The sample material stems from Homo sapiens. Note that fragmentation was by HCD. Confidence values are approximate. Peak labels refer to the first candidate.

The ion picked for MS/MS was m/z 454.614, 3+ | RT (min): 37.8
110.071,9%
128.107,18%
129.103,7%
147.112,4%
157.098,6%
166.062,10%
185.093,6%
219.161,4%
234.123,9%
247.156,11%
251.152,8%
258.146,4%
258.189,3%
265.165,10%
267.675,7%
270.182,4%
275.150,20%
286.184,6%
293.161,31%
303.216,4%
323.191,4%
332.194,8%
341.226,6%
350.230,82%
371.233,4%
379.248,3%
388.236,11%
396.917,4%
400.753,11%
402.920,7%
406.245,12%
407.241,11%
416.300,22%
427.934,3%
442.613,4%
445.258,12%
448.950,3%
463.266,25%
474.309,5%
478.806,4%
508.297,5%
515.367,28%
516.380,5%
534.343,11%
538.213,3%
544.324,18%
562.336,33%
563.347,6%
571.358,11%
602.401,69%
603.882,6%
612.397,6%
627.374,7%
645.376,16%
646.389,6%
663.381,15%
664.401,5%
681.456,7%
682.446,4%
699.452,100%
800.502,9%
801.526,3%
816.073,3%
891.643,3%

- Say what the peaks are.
  699.452 (y6) | 350.230 (y6^2) | 602.401 (y5) | 562.336 (b5) | 293.161 (b2) | 515.367 (y4) | 463.266 (b4) | 416.300 (y3) | 275.150 (b2-H2O) | 128.107 (a1) | 544.324 (b5-H2O) | 645.376 (b6-H2O) | 663.381 (b6) | 445.258 (b4-H2O) | 406.245 (b3) | 400.753 (y7^2) | 388.236 (b3-H2O) | 534.343 (a5) | 407.241 (internal HLGV) | 265.165 (a2) | 800.502 (y7) | 110.071 (imm(H)) | 332.194 (b6^2) | 251.152 (internal HL) | 129.103 (y1-H2O) | 157.098 (internal GV) | 286.184 (y2-NH3) | 341.226 (y6-H2O^2) | 185.093 (internal PS) | 270.182 (internal LGV) | 478.806 (y9^2) | 258.146 (internal GVT) | 303.216 (y2) | 323.191 (b6-H2O^2) | 147.112 (y1) | 258.189 (y4^2)

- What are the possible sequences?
  (+42.01)-LHLGVTPSVIRK (very strong, 99%)

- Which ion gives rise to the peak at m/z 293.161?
  The annotation at m/z 293.161 is b2, which stands for the first 2 residues (LH), charge 1+.